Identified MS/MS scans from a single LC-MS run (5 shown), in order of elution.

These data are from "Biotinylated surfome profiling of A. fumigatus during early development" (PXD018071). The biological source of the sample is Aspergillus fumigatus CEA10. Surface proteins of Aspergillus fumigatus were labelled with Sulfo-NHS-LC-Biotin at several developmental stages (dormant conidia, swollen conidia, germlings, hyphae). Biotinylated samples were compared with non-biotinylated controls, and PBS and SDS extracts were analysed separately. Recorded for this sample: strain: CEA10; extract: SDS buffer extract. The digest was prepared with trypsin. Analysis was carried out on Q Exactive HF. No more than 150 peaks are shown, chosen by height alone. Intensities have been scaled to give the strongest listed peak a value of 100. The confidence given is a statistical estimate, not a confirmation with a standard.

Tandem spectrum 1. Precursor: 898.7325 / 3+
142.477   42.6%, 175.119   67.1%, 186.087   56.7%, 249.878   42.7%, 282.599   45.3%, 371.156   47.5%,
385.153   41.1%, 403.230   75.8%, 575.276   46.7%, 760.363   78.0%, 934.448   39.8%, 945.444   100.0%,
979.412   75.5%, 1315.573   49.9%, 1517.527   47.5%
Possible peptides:
- [Acetyl]-AEQAHSQGQGQSQGQGQGQGQGDVER: 90%
Peak annotations: {"175.12": "y1", "403.23": "y3", "575.28": "y5", "760.36": "y7", "945.44": "y9", "1315.57": "y13", "371.16": "b3", "979.41": "b9", "186.09": "QG internal"}

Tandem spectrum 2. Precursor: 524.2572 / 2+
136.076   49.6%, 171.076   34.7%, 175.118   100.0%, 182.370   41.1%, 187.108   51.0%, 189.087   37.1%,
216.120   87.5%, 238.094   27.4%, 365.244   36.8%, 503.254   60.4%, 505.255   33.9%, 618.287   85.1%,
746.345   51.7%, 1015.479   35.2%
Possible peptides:
- STLQDVNDR: 99%
Peak annotations: {"175.12": "y1", "503.25": "y4", "618.29": "y5", "746.35": "y6", "189.09": "b2", "171.08": "b2-H2O"}

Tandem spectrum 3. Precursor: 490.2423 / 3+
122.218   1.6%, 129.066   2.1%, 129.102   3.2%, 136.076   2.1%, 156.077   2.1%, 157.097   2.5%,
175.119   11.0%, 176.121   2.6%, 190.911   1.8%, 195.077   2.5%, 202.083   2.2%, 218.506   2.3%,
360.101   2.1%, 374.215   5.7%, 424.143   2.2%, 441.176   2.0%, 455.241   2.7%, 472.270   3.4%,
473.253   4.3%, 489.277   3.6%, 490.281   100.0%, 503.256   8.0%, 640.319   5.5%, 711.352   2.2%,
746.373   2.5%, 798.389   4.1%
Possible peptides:
- QENSVISAHEAAGR: 90%
Peak annotations: {"175.12": "y1", "374.22": "y4", "503.26": "y5", "640.32": "y6", "711.35": "y7", "798.39": "y8", "441.18": "b4-H2O", "129.07": "AG internal", "202.08": "NS internal", "176.12": "y1 iso1"}

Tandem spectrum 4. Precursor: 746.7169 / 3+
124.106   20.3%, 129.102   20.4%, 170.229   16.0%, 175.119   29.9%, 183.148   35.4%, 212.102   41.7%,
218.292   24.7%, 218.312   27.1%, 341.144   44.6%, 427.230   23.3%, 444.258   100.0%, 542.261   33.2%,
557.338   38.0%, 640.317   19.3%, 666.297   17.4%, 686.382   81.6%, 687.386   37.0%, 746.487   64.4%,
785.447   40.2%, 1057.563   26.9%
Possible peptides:
- GSASGSLPIPNEAGNTVEIPATR: 90%
Peak annotations: {"175.12": "y1", "444.26": "y4", "557.34": "y5", "686.38": "y6", "785.45": "y7", "1057.56": "y10", "427.23": "y4-NH3", "542.26": "b7-H2O", "212.10": "PN internal", "341.14": "PNE internal", "687.39": "y6 iso1"}

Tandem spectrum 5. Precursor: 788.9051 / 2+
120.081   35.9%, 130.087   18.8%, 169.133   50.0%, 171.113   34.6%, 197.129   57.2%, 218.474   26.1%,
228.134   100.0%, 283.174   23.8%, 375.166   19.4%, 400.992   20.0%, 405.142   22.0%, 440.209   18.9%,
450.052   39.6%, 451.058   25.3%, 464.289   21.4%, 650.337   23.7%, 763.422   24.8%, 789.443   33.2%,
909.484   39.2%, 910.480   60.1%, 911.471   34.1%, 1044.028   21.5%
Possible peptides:
- GLGM[Oxidation]PVNEIADVFAK: 90%
Peak annotations: {"464.29": "y4", "763.42": "y7", "171.11": "b2", "228.13": "b3", "375.17": "b4", "130.09": "y1-NH3", "120.08": "F immonium"}